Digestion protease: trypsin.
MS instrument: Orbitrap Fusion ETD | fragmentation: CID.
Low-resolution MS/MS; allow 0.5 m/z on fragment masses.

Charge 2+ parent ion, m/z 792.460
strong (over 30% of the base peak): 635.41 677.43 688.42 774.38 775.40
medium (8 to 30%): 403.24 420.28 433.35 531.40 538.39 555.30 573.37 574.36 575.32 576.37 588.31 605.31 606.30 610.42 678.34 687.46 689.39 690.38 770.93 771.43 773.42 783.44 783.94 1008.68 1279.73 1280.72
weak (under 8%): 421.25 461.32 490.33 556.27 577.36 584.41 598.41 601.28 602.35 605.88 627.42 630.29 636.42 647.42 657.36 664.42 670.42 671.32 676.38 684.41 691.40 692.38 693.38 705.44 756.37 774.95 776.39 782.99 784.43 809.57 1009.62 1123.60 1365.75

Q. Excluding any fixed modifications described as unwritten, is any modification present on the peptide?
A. Modified: yes (an iTRAQ 8-plex tag on the N-terminus and an iTRAQ 8-plex tag on K10).

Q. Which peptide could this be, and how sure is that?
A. [iTRAQ8plex]-GVDAQGTLSK[iTRAQ8plex] (confidence 98%)

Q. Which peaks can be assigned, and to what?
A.
| m/z | ion |
|---|---|
| 576.37 | b3+ |
| 1008.68 | y7+ |
| 783.44 | precursor-H2O++ |
| 433.35 | a2+ or y1-H2O+ |
| 538.39 | y2+ |
| 809.57 | y5+ |
| 1123.60 | y8+ |
| 1009.62 | y7+ iso1 |
| 647.42 | b4+ |
| 577.36 | b3+ iso1 |
| 461.32 | b2+ |

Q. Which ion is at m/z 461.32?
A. m/z 461.32: b2+, the first 2 residues (GV), charge 1+.